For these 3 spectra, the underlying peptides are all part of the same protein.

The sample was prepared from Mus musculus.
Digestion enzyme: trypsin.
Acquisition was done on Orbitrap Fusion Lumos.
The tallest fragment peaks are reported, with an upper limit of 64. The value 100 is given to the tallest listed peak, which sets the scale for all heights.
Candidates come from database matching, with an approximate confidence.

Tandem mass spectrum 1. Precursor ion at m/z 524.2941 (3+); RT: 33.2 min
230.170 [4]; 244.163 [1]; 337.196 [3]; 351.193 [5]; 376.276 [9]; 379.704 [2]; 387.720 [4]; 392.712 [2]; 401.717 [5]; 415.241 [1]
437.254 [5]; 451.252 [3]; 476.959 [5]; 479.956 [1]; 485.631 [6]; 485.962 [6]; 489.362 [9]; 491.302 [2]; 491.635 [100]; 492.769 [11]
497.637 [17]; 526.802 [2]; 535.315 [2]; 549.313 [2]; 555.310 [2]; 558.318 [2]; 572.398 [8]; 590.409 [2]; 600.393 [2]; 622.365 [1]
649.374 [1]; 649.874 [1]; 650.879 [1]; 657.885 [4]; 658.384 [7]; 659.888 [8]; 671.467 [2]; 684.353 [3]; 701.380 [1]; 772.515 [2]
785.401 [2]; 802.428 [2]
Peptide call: [+229.1629]-REGETVT[+79.9663]LK[+229.1629] (confidence 98%)
Ion assignments:
230.170 [4] tag ion; 244.163 [1] ?; 337.196 [3] ?; 351.193 [5] b4 2+; 376.276 [9] y1; 379.704 [2] ?; 387.720 [4] ?; 392.712 [2] b5-H2O 2+; 401.717 [5] b5 2+; 415.241 [1] ?
437.254 [5] ?; 451.252 [3] b6 2+; 476.959 [5] ?; 479.956 [1] ?; 485.631 [6] ?; 485.962 [6] ?; 489.362 [9] y2; 491.302 [2] ?; 491.635 [100] parent-H3PO4 3+; 492.769 [11] b7-H3PO4 2+
497.637 [17] ?; 526.802 [2] ?; 535.315 [2] ?; 549.313 [2] b8-H3PO4 2+; 555.310 [2] b3-NH3; 558.318 [2] ?; 572.398 [8] y3-H3PO4; 590.409 [2] ?; 600.393 [2] ?; 622.365 [1] ?
649.374 [1] ?; 649.874 [1] ?; 650.879 [1] ?; 657.885 [4] ?; 658.384 [7] ?; 659.888 [8] ?; 671.467 [2] y4-H3PO4; 684.353 [3] b4-NH3; 701.380 [1] b4; 772.515 [2] y5-H3PO4
785.401 [2] b5-NH3; 802.428 [2] b5

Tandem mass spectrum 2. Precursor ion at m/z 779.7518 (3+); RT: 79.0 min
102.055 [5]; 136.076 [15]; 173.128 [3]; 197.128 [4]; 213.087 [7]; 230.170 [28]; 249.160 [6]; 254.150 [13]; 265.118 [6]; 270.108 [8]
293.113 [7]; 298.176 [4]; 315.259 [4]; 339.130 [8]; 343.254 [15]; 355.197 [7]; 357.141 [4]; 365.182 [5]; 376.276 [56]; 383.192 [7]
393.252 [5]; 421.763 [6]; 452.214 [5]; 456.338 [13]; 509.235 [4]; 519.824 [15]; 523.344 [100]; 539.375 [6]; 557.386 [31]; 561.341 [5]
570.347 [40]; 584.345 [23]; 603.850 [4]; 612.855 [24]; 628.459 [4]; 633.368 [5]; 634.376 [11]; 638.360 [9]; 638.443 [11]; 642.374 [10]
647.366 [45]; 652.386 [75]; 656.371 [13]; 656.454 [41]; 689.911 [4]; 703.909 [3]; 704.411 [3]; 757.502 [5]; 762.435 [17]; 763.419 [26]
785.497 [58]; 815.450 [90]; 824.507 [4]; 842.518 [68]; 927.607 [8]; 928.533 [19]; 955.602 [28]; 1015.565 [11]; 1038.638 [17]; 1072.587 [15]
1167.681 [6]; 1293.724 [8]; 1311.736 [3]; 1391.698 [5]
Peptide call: [+229.1629]-ILTVEGLT[+79.9663]EGSLYEFK[+229.1629] (confidence 99%)
Ion assignments:
102.055 [5] immonium E; 136.076 [15] immonium Y; 173.128 [3] ?; 197.128 [4] ?; 213.087 [7] ?; 230.170 [28] tag ion; 249.160 [6] ?; 254.150 [13] ?; 265.118 [6] int(YE-CO); 270.108 [8] ?
293.113 [7] int(YE); 298.176 [4] ?; 315.259 [4] a1; 339.130 [8] ?; 343.254 [15] b1; 355.197 [7] ?; 357.141 [4] ?; 365.182 [5] ?; 376.276 [56] y1; 383.192 [7] ?
393.252 [5] ?; 421.763 [6] ?; 452.214 [5] ?; 456.338 [13] b2; 509.235 [4] ?; 519.824 [15] ?; 523.344 [100] y2; 539.375 [6] b3-H2O; 557.386 [31] b3; 561.341 [5] ?
570.347 [40] ?; 584.345 [23] ?; 603.850 [4] ?; 612.855 [24] ?; 628.459 [4] a4; 633.368 [5] ?; 634.376 [11] y3-H2O; 638.360 [9] ?; 638.443 [11] b4-H2O; 642.374 [10] ?
647.366 [45] ?; 652.386 [75] y3; 656.371 [13] ?; 656.454 [41] b4; 689.911 [4] ?; 703.909 [3] ?; 704.411 [3] ?; 757.502 [5] a5; 762.435 [17] ?; 763.419 [26] ?
785.497 [58] b5; 815.450 [90] y4; 824.507 [4] b6-H2O; 842.518 [68] b6; 927.607 [8] a7; 928.533 [19] y5; 955.602 [28] b7; 1015.565 [11] y6; 1038.638 [17] b8-H3PO4; 1072.587 [15] y7
1167.681 [6] b9-H3PO4; 1293.724 [8] ?; 1311.736 [3] b11-H3PO4; 1391.698 [5] b11-H2O

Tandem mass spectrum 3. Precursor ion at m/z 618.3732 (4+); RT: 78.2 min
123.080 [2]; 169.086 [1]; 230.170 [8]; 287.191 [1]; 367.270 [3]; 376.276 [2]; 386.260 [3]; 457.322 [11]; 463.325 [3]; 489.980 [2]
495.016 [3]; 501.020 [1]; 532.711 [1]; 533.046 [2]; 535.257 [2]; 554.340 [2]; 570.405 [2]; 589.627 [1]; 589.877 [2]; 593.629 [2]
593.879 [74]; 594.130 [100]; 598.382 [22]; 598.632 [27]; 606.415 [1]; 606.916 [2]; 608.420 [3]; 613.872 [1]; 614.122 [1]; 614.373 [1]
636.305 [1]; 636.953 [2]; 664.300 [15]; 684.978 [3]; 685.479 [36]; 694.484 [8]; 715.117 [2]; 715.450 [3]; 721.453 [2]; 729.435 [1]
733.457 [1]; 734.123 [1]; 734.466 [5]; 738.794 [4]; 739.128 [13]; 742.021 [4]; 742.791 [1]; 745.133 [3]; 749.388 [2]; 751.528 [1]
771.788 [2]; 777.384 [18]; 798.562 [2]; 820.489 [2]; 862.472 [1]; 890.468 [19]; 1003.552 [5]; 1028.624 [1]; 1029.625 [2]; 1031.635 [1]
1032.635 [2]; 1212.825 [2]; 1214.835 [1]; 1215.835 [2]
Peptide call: [+229.1629]-GVC[+45.9877]ELLIPK[+229.1629]LS[+79.9663]K[+229.1629]K[+229.1629] (confidence 99%)
Ion assignments:
123.080 [2] ?; 169.086 [1] ?; 230.170 [8] tag ion; 287.191 [1] b1; 367.270 [3] y2 2+; 376.276 [2] y1; 386.260 [3] b2; 457.322 [11] ?; 463.325 [3] ?; 489.980 [2] y6 3+
495.016 [3] ?; 501.020 [1] ?; 532.711 [1] ?; 533.046 [2] ?; 535.257 [2] b3; 554.340 [2] ?; 570.405 [2] ?; 589.627 [1] ?; 589.877 [2] ?; 593.629 [2] ?
593.879 [74] parent-H3PO4 4+; 594.130 [100] parent-H3PO4 4+ iso1; 598.382 [22] ?; 598.632 [27] ?; 606.415 [1] ?; 606.916 [2] ?; 608.420 [3] ?; 613.872 [1] parent-H2O 4+; 614.122 [1] parent-NH3 4+; 614.373 [1] parent-NH3 4+ iso1
636.305 [1] a4; 636.953 [2] y5-H3PO4 2+; 664.300 [15] b4; 684.978 [3] ?; 685.479 [36] y6-H3PO4 2+; 694.484 [8] ?; 715.117 [2] ?; 715.450 [3] ?; 721.453 [2] ?; 729.435 [1] b9 2+
733.457 [1] ?; 734.123 [1] ?; 734.466 [5] y6 2+; 738.794 [4] ?; 739.128 [13] ?; 742.021 [4] y7-H3PO4 2+; 742.791 [1] ?; 745.133 [3] ?; 749.388 [2] a5; 751.528 [1] ?
771.788 [2] ?; 777.384 [18] b5; 798.562 [2] y8-H3PO4 2+; 820.489 [2] b11-H3PO4 2+; 862.472 [1] a6; 890.468 [19] b6; 1003.552 [5] b7; 1028.624 [1] ?; 1029.625 [2] ?; 1031.635 [1] ?
1032.635 [2] ?; 1212.825 [2] ?; 1214.835 [1] ?; 1215.835 [2] ?

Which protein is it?
Myomesin 2 (Myom2, Q14BI5).

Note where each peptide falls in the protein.
REGETVTLK (290-298), ILTVEGLTEGSLYEFK (769-784), GVCELLIPKLSKK (1181-1193).

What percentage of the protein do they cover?
In residues: 38 of 1463, or 3%.